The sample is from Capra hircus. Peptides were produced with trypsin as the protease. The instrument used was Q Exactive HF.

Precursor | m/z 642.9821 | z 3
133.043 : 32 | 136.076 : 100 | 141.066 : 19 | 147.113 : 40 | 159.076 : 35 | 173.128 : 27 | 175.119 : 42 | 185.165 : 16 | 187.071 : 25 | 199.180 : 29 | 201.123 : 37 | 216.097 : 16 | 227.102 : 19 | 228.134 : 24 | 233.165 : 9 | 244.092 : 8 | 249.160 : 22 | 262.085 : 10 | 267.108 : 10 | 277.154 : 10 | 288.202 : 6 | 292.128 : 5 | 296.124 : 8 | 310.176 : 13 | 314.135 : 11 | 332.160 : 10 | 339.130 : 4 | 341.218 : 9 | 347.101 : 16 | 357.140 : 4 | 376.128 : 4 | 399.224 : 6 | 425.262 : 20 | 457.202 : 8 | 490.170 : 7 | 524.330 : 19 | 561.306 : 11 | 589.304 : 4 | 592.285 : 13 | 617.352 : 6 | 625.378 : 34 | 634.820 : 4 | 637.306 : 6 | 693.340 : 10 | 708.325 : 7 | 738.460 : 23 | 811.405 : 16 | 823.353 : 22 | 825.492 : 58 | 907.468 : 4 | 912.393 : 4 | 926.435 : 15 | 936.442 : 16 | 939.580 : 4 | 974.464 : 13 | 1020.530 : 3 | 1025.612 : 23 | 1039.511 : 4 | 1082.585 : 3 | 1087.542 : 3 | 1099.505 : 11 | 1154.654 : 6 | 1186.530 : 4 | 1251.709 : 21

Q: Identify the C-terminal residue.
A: R = arginine.

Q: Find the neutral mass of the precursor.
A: By the relation M = (m/z − 1.00728) × 3, M is 1925.924 Da.

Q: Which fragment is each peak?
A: 175.119 is y1 +R | 425.262 is y3 +LH | 524.330 is y4 +V | 625.378 is y5 +T | 738.460 is y6 +L | 825.492 is y7 +S | 1025.612 is y9 +SI | 1154.654 is y10 +E | 1251.709 is y11 +P | 187.071 is b2 +GE | 347.101 is b3 +C[+57.0215] | 617.352 is y11-H2O 2+ | 159.076 is a2 | 637.306 is p-NH3 3+ | 296.124 is internal-PES-H2O | 314.135 is internal-PES | 376.128 is internal-C[+57.0215]TN | 490.170 is internal-C[+57.0215]TNN | 133.043 is immonium C(cam)

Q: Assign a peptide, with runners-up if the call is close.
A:
#1 GEC[+57.0215]TNNPESISLTVLHR | 98%

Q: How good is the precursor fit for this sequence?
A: Expected m/z 642.9828; deviation -1.1 ppm.

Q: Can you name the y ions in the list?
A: y1, y3, y4, y5, y6, y7, y9, y10 and y11.